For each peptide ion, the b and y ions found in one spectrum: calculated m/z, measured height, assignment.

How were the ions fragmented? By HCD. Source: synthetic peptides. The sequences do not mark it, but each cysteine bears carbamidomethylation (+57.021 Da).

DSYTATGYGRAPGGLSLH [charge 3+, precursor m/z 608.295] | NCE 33
156.077 100 y1
203.066 6 b2
269.161 8 y2
356.193 4 y3
366.130 2 b3
467.177 3 b4
482.770 3 y10^2
526.298 2 y5
564.301 4 y11^2
583.320 1 y6
592.812 13 y12^2
643.336 17 y13^2
678.855 14 y14^2
680.373 3 y7
729.378 14 y15^2
751.410 1 y8
810.910 3 y16^2
964.532 1 y10

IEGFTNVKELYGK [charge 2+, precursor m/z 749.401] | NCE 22
204.134 19 y2
243.134 17 b2
300.155 4 b3
367.198 13 y3
447.224 4 b4
480.282 11 y4
599.827 5 y10^2
609.324 6 y5
628.338 100 y11^2
692.859 30 y12^2
737.419 15 y6
761.383 10 b7
836.488 4 y7
950.531 12 y8
1018.520 10 b9
1051.578 25 y9
1131.604 6 b10
1255.668 21 y11
1294.668 10 b11

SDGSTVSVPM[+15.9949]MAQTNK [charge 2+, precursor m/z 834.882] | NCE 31
147.113 6 y1
203.066 9 b2
260.088 15 b3
261.156 4 y2
347.120 5 b4
362.203 8 y3
448.167 5 b5
468.717 8 y8^2
490.262 9 y4
547.236 15 b6
561.299 10 y5
634.268 3 b7
692.340 10 y6
936.428 100 y8
1035.496 10 y9
1122.528 30 y10
1221.597 8 y11
1322.644 2 y12

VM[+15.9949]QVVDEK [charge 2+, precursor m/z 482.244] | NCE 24
147.113 9 y1
247.111 69 b2
276.155 52 y2
359.193 2 y6^2
375.170 23 b3
391.182 24 y3
432.710 55 y7^2
474.238 25 b4
490.251 27 y4
573.307 8 b5
589.319 26 y5
688.333 17 b6
717.378 100 y6
817.376 3 b7
864.413 31 y7

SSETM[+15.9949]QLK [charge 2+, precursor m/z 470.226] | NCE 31
147.113 60 y1
175.071 67 b2
260.197 25 y2
318.673 7 y5^2
388.255 11 y3
535.291 30 y4
636.339 100 y5
765.381 83 y6
852.413 19 y7